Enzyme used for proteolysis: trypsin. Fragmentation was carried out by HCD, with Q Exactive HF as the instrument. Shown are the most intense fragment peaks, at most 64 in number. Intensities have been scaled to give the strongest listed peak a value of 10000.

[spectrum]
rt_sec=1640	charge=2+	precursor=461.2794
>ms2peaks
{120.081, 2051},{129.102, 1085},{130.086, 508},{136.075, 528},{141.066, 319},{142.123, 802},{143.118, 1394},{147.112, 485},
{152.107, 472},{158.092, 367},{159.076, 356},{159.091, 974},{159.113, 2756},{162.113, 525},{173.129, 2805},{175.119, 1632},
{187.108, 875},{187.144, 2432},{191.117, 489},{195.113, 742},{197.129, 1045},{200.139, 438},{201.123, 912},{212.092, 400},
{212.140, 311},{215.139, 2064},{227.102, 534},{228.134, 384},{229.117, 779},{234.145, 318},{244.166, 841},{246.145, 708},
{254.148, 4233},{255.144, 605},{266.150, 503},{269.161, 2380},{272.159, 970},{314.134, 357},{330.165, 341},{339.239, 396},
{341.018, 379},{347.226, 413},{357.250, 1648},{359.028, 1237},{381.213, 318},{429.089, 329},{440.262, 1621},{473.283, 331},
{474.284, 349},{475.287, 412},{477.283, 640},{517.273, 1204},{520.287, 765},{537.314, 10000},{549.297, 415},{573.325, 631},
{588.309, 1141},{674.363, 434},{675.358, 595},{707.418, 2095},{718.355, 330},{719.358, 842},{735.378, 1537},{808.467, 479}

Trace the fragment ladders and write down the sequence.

A precursor at m/z 461.2794 with charge 2+ means a neutral mass of 920.544 Da.

y ladder, starting at 19.018 for water plus a proton, read from the C-terminus:
y1 175.119: +156.101 = R
y 440.262: +265.143 = maybe H + K; order not shown
y 537.314: +97.052 = P
y 707.418: +170.104 = maybe A + V, or G + L/I; order not shown
y 808.467: +101.049 = T
Step from the final y ion to the whole peptide (MH+): 113.08 = L/I

b series | from N-terminus | start H+ (1.007):
b2 215.139: +214.132 = maybe L/I + T; order not shown
b3 272.159: +57.020 = G

The complement of y 537.314 lies 113.09 from b 272.159: L/I

What the steps support is LTGLP{265.143}R; they leave the rest open. L stands for leucine or isoleucine, which have the same mass.

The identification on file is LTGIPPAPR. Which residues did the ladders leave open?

265.143: PAP, 265.143 by calculation
Whole peptide: calculated 920.544 Da, measured 920.544.

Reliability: 0.99
Ions assigned: 141.066 (int(TG-H2O)) | 158.092 (y1-NH3) | 159.076 (int(TG)) | 175.119 (y1) | 187.144 (a2) | 195.113 (int(PP)) | 197.129 (b2-H2O) | 215.139 (b2) | 244.166 (a3) | 254.148 (b3-H2O) | 255.144 (y2-NH3) | 266.150 (int(PPA)) | 269.161 (y5++) | 272.159 (b3) | 440.262 (y4) | 520.287 (y5-NH3) | 537.314 (y5) | 707.418 (y7) | 808.467 (y8)